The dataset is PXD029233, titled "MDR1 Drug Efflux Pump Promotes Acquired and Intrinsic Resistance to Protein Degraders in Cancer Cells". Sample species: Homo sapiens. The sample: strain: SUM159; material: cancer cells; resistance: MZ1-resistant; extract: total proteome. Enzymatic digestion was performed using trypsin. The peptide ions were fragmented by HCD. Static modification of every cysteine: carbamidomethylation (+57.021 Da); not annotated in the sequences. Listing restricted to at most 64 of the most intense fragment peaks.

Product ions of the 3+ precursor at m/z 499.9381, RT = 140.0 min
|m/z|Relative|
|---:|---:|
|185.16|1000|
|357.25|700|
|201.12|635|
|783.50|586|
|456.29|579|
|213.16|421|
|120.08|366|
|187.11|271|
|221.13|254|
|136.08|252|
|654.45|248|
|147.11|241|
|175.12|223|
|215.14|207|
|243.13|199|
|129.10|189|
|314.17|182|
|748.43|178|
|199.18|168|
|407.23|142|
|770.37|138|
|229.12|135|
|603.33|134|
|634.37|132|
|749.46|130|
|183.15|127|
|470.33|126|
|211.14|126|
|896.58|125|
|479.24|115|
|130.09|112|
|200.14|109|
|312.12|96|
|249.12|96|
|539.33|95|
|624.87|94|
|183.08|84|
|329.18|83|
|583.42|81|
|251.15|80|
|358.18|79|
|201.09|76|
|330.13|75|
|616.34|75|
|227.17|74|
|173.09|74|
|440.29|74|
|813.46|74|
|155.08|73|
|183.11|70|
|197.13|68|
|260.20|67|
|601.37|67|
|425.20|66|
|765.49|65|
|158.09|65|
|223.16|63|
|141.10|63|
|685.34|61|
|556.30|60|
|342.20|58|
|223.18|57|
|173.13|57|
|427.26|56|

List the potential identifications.
1. EAELLEPLM(ox)PAIR: 99%

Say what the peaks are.
158.09 y1-NH3+, 173.09 a2+, 175.12 y1+, 183.08 b2-H2O+, 201.09 b2+, 312.12 b3-H2O+, 330.13 b3+, 407.23 y7++, 425.20 b4-H2O+, 456.29 y4+, 556.30 b5+, 603.33 y5+, 685.34 b6+, 813.46 y7+